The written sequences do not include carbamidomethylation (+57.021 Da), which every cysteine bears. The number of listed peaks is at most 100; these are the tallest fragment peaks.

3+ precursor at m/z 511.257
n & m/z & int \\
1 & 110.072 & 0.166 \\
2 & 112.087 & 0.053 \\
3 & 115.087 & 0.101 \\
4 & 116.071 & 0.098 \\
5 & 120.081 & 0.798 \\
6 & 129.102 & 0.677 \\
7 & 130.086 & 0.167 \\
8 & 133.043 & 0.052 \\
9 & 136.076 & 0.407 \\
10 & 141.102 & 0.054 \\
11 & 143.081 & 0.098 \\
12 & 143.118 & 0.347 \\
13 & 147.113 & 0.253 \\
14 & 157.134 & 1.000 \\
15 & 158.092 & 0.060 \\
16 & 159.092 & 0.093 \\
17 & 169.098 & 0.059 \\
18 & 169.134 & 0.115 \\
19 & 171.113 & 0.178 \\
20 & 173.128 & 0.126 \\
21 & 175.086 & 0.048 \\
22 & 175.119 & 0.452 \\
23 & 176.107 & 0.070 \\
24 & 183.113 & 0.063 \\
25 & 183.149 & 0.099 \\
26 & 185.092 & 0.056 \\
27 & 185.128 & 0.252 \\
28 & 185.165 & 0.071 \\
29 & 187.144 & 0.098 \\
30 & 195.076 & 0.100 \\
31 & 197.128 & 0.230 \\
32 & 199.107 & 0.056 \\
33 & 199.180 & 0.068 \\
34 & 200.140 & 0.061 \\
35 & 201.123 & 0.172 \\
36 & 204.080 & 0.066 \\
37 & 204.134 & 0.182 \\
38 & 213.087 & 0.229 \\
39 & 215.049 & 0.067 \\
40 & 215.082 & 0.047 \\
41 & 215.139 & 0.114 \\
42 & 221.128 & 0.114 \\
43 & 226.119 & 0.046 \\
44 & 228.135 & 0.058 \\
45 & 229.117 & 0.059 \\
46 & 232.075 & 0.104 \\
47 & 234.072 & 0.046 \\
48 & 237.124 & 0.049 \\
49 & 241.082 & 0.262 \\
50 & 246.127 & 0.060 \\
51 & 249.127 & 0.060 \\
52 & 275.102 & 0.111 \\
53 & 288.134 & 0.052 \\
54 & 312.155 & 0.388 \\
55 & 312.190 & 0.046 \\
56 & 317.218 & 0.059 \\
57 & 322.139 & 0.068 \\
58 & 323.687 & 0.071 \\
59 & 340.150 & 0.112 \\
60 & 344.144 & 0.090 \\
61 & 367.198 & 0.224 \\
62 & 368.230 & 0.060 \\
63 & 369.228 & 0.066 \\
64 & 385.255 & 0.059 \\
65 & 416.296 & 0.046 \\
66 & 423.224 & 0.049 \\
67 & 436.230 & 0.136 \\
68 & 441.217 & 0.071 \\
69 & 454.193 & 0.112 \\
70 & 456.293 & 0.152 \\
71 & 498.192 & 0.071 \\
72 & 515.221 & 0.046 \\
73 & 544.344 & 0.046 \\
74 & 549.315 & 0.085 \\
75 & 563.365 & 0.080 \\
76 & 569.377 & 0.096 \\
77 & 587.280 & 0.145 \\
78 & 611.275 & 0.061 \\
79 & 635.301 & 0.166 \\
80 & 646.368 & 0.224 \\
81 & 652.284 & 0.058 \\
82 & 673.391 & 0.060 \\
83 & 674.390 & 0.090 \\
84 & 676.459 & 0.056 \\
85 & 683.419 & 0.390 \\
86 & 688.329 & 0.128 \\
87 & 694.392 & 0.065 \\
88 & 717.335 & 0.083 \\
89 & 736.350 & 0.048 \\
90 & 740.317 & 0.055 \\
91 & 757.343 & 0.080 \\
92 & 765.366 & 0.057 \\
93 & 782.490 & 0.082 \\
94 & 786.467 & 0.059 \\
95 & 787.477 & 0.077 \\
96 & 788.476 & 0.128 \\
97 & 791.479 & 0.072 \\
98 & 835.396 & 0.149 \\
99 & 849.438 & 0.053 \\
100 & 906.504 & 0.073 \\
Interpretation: QDRDLEEPINFR
Probability correct: 0.99
Modifications: none; Monoisotopic mass: 1530.7427 Da; Protein match: Interleukin-1 receptor accessory protein (IL1RAP, Q9NPH3); Protein positions: 75-86; Observed mass: 1530.749 Da; Residues the ladder does not order: Q1-D4, L5-E6, N10-F11
Interpreted peaks: 175.119 y1+, 436.230 y3+, 549.315 y4+, 646.368 y5+, 323.687 y5++, 515.221 b4+, 757.343 b6+, 158.092 y1-NH3+, 498.192 b4-NH3+, 611.275 b5-NH3+, 740.317 b6-NH3+, 112.087 immonium R-NH3, 120.081 immonium F
Probable second peptide in the scan: LDDLFLKR (2+, m/z 510.30): 229.117 b2+, 344.144 b3+, 416.296 y3+, 563.365 y4+, 791.479 y6+, 906.504 y7+

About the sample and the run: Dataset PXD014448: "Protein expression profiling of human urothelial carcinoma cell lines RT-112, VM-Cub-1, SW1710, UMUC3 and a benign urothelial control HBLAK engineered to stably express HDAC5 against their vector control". Source species: Homo sapiens. The study examines how stable lentiviral overexpression of HDAC5 changes the proteome of four urothelial carcinoma cell lines (RT112, VM-Cub-1, SW1710, UM-UC-3), each compared with its vector-only control. A benign immortalized urothelial cell line (HBLAK) with vector only was included as a non-cancerous reference. Digested with trypsin. MS/MS on Q Exactive, fragmentation by HCD.